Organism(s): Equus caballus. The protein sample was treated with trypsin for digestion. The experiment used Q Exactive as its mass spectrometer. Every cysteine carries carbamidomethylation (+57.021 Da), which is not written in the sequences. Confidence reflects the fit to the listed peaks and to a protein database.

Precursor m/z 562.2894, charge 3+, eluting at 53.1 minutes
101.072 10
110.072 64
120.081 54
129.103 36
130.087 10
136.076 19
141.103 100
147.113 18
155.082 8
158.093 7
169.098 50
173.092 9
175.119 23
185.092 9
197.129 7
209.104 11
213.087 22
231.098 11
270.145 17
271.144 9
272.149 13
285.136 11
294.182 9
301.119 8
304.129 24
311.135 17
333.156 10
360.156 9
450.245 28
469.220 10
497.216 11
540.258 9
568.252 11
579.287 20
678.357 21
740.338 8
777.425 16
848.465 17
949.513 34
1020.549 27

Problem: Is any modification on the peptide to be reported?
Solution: The answer is no.

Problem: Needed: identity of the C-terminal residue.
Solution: Arginine [R].

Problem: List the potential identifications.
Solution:
#1 PAPDFHATAVVEGAFR (almost certain, 99%)

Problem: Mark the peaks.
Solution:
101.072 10 ?
110.072 64 H immonium
120.081 54 F immonium
129.103 36 ?
130.087 10 ?
136.076 19 ?
141.103 100 a(2)
147.113 18 ?
155.082 8 int AT-18
158.093 7 y(1)-17
169.098 50 b(2)
173.092 9 int AT
175.119 23 y(1)
185.092 9 int PD-28
197.129 7 ?
209.104 11 int HA
213.087 22 int PD
231.098 11 ?
270.145 17 ?
271.144 9 ?
272.149 13 ?
285.136 11 int FH
294.182 9 ?
301.119 8 ?
304.129 24 ?
311.135 17 ?
333.156 10 b(6)^2
360.156 9 int PDF
450.245 28 y(4)
469.220 10 ?
497.216 11 int PDFH
540.258 9 ?
568.252 11 int PDFHA
579.287 20 y(5)
678.357 21 y(6)
740.338 8 ?
777.425 16 y(7)
848.465 17 y(8)
949.513 34 y(9)
1020.549 27 y(10)

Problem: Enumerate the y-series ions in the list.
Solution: y1, y4, y5, y6, y7, y8, y9 and y10.

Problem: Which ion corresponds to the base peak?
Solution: At m/z 141.103: a(2), corresponding to the first 2 residues (PA), charge 1+, minus CO.

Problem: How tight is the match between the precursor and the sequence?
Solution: m/z (calc) = 562.2862; error = +5.6 ppm.